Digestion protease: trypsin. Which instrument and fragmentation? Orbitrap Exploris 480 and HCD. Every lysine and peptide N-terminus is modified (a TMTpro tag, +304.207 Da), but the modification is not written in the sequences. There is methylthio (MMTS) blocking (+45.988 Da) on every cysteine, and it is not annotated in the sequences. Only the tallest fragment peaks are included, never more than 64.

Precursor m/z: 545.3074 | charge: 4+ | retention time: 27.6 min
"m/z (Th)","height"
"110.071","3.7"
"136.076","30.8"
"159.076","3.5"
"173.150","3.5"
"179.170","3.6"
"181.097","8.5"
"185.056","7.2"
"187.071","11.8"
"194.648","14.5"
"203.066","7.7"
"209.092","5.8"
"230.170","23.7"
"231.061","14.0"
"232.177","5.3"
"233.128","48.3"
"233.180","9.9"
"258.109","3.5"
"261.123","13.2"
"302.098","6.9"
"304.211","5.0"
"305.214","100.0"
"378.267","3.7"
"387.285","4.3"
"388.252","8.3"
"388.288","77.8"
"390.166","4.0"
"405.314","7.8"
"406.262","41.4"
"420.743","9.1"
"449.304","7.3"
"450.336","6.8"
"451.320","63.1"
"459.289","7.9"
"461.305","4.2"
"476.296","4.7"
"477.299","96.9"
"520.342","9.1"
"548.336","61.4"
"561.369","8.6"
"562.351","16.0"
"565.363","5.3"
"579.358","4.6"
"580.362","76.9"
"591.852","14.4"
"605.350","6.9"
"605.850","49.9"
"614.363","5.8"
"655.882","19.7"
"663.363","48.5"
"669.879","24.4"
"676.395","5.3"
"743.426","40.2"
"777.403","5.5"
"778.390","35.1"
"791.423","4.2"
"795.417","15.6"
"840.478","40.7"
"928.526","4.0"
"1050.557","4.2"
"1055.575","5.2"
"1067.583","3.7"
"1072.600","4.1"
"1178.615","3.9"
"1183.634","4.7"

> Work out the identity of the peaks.
451.320 y1 +K; 580.362 y2 +E; 743.426 y3 +Y; 840.478 y4 +P; 420.743 y4²⁺; 406.262 b1 +T; 477.299 b2 +A; 548.336 b3 +A; 663.363 b4 +D; 778.390 b5 +D; 605.850 b6²⁺ +K; 669.879 b7²⁺ +Q; 562.351 y2-H2O; 459.289 b2-H2O; 791.423 b9-NH3²⁺; 378.267 a1; 449.304 a2; 520.342 a3; 159.076 internal-AD-CO; 187.071 internal-AD; 203.066 internal-DD-CO; 231.061 internal-DD; 233.128 internal-PY-CO; 258.109 internal-AAD; 261.123 internal-PY; 302.098 internal-ADD; 390.166 internal-PYE; 561.369 internal-KQ; 676.395 internal-DKQ; 136.076 imm(Y); 305.214 cleaved tag

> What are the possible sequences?
TAADDKQPYEK
ID confidence: secure

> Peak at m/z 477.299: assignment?
m/z 477.299 is due to b2, that is, the first 2 residues (TA), charge 1+.